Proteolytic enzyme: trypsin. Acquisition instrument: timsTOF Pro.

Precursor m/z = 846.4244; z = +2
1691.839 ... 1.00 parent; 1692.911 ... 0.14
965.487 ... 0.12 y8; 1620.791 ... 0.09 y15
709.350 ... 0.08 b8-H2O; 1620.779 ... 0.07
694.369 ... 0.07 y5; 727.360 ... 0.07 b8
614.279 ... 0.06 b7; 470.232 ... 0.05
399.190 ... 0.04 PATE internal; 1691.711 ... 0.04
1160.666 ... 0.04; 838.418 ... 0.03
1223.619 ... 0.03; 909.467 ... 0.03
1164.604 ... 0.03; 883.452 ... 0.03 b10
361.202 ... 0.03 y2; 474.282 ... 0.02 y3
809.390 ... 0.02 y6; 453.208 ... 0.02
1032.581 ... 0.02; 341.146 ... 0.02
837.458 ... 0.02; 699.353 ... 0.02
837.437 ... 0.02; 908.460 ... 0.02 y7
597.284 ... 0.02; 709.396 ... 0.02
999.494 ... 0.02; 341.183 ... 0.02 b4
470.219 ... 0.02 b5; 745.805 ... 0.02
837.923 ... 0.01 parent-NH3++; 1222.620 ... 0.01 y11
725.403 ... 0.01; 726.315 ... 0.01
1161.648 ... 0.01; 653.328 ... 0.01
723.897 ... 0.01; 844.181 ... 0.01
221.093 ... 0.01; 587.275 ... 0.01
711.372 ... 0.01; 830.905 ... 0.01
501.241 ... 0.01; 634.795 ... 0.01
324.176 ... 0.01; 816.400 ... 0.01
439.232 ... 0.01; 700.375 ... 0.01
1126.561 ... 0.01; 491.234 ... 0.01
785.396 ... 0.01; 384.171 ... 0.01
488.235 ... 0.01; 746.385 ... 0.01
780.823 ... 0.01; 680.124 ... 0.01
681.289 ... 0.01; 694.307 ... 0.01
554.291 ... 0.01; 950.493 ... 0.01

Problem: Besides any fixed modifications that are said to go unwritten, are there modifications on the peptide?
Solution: Yes, the peptide carries deamidation on N11.

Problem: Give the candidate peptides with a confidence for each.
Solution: {"APATEGSIGVN[+0.9840]GYLWR": "almost certain, 99%"}

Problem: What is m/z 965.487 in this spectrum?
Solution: At m/z 965.487: y8, corresponding to the last 8 residues (GVNGYLWR), charge 1+.

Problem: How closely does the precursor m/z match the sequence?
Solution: By calculation the m/z is 846.4230, which means an error of +1.6 ppm.

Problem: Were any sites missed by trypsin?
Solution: No.

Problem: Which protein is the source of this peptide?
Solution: DUF3576 domain-containing protein (CCNA_03864, A0A0H3CEJ8), residues 62 to 77.